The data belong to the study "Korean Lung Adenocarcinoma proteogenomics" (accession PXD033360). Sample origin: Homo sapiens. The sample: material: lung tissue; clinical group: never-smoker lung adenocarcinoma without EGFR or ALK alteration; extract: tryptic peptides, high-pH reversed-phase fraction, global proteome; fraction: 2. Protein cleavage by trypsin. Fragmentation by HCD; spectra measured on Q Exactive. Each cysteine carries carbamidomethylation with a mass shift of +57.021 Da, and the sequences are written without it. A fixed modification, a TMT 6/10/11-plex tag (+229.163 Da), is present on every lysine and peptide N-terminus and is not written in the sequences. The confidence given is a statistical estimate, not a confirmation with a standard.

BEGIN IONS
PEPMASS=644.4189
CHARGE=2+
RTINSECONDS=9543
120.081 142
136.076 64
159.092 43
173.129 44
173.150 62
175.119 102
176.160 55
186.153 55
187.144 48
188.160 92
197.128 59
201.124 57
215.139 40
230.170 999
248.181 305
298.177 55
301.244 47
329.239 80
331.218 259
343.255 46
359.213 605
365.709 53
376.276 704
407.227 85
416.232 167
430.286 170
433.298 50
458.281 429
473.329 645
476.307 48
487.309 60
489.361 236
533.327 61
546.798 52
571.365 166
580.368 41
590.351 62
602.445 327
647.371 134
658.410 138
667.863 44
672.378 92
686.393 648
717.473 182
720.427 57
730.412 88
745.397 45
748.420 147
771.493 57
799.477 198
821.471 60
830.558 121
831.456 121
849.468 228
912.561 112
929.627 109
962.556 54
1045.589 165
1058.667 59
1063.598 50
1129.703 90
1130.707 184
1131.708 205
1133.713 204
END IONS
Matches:
1. EVIDLLK: very high
Elemental formula: C54[13C]8H108N10[15N]2O16
Monoisotopic mass: 1286.8215 Da
Precursor mass error: +1.3 ppm
Share of listed intensity explained: 52%
Measured neutral mass: 1286.823 Da
Residues the ladder does not order: none
Fragment ions: [(230.170, "tag ion"), (331.218, "a1"), (359.213, "b1"), (376.276, "y1"), (430.286, "a2"), (458.281, "b2"), (489.361, "y2"), (571.365, "b3"), (602.445, "y3"), (686.393, "b4"), (717.473, "y4"), (799.477, "b5"), (830.558, "y5"), (912.561, "b6"), (929.627, "y6")]